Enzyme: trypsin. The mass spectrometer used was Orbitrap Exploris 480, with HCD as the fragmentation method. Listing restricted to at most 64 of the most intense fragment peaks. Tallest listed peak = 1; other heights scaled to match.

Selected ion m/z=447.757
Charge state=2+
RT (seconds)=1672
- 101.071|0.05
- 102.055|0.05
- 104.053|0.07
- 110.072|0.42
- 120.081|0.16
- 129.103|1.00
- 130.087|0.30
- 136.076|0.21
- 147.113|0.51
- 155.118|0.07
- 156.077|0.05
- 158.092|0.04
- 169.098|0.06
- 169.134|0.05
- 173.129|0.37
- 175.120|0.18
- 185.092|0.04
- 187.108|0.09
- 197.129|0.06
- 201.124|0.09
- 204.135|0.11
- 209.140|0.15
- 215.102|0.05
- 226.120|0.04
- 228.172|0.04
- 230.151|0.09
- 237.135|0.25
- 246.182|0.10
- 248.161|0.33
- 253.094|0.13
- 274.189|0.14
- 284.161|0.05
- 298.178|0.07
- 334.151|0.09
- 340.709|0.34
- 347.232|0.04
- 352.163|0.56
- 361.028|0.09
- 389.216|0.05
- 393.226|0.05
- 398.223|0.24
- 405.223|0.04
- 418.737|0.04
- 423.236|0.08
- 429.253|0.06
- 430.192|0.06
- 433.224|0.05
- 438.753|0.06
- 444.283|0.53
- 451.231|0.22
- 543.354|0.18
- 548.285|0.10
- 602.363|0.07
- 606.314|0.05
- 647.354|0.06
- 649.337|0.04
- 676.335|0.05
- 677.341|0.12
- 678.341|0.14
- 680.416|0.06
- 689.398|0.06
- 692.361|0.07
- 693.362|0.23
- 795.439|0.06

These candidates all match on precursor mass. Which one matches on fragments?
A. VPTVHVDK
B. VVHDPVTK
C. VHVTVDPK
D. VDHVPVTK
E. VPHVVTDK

D
b and y ions matched to peaks: 5 for A, 10 for B, 4 for C, 15 for D and 4 for E.

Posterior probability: 0.99
Fragment matches: 129.103: y1-18; 352.163: b3; 444.283: y4; 147.113: y1; 110.072: Imm-H; 173.129: internal VT-28; 340.709: y6(2+); 248.161: y2; 130.087: y1-17; 237.135: internal HV; 398.223: y7(2+); 451.231: b4; 543.354: y5; 209.140: internal HV-28; 253.094: internal DH; 548.285: b5; 187.108: a2; 230.151: y2-18; 334.151: b3-18; 201.124: internal VT; 423.236: a4; 298.178: internal PVT; 795.439: y7; 647.354: b6; 197.129: internal VP; 438.753: precursor-18(2+); 680.416: y6; 215.102: b2; 169.134: internal VP-28; 389.216: y7-18(2+); 433.224: b4-18; 347.232: y3; 226.120: b4(2+)